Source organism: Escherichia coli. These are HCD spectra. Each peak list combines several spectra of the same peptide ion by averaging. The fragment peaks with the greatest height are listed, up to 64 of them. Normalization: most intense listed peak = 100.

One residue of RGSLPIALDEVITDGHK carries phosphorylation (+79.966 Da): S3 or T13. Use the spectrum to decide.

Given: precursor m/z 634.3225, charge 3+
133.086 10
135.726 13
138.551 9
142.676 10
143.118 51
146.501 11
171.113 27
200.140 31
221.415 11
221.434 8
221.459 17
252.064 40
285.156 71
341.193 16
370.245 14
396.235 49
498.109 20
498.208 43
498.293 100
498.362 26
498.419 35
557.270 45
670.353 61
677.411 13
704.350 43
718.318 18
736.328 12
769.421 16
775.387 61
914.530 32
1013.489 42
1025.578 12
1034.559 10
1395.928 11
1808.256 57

Ion(s) y5 at 557.270, y6 at 670.353 and b7 at 775.387: match for S3, no match for T13. The modification is assigned to S3: RGS(ph)LPIALDEVITDGHK.

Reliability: 0.99
Fragment ions: y3 at 341.193 | b4-H3PO4 at 396.235 | y5 at 557.270 | y6 at 670.353 | b7-H3PO4 at 677.411 | b6 at 704.350 | y7 at 769.421 | b7 at 775.387 | y9 at 1013.489 | b10-H3PO4 at 1034.559